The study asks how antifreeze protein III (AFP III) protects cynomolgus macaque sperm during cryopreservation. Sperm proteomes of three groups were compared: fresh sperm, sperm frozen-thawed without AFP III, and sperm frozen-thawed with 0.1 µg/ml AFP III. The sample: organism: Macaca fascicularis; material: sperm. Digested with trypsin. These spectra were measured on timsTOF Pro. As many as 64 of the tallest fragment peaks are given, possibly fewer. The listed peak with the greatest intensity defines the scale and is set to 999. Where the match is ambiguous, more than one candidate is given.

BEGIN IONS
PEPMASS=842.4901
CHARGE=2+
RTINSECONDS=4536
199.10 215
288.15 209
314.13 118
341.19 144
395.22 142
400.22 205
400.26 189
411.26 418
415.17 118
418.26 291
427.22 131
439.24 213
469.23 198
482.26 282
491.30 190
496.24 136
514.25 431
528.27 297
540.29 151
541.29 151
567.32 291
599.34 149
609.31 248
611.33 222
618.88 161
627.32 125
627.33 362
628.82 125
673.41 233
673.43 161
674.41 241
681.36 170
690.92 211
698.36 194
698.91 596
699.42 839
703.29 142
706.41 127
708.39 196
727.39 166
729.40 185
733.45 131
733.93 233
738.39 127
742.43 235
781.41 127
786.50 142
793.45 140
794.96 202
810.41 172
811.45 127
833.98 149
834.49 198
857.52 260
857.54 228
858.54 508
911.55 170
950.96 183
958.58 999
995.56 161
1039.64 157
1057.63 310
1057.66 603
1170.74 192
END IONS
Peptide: ESPLSLGLRLLSRSR (prob. 90%)
Mods: none; Calculated mass: 1682.9792 Da; Precursor error: -8.0 ppm; Share of listed intensity explained: 19%; Cleavages seen: 4 of 14; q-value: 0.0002; Measured neutral mass: 1682.966 Da; Order not fixed by the main ion series: E1-P3, G7-R15
Identified fragments: 314.13 b3, 427.22 b4, 496.24 b5-H2O, 514.25 b5, 599.34 a6, 609.31 b6-H2O, 627.33 b6, 833.98 precursor-NH3++, 834.49 precursor-NH3++ 13C, 1039.64 y9-H2O, 1057.66 y9, 1170.74 y10